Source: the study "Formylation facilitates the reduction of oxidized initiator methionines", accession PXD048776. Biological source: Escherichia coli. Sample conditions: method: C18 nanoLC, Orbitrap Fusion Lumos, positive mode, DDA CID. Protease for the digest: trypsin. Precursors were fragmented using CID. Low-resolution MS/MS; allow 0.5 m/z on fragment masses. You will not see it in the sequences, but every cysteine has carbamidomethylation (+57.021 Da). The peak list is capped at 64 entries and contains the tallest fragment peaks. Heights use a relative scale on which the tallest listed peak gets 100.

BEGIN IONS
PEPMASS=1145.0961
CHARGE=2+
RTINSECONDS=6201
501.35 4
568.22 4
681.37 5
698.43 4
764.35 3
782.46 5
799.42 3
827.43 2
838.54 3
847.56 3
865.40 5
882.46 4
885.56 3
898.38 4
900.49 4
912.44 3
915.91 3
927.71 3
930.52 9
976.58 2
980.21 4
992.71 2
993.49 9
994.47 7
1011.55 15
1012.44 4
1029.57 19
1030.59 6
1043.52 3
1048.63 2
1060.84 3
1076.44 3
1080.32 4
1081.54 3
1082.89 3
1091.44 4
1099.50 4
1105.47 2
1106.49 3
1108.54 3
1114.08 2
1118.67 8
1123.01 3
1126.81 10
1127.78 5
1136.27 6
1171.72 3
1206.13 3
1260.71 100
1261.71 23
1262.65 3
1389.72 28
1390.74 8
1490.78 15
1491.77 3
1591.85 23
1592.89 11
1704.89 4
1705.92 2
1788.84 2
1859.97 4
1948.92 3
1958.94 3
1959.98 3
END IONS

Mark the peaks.
501.35 y(5), 885.56 y(9), 1048.63 y(10), 1260.71 y(12), 1389.72 y(13), 1490.78 y(14), 1591.85 y(15), 1704.89 y(16), 1948.92 y(18), 698.43 b(6), 799.42 b(7), 900.49 b(8), 1029.57 b(9), 1788.84 b(16), 1859.97 b(17), 1958.94 b(18), 568.22 b(5)-17, 681.37 b(6)-17, 782.46 b(7)-17, 882.46 b(8)-18, 1011.55 b(9)-18, 1108.54 b(10)-18, 1136.27 p-18^2+, 1261.71 y(12) iso1, 1390.74 y(13) iso1, 1491.77 y(14) iso1, 1592.89 y(15) iso1, 1705.92 y(16) iso1, 1959.98 b(18) iso1

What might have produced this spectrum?
QLVDEITTEPDYEAALAVLKA - very high

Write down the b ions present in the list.
b6, b7, b8, b9, b16, b17 and b18.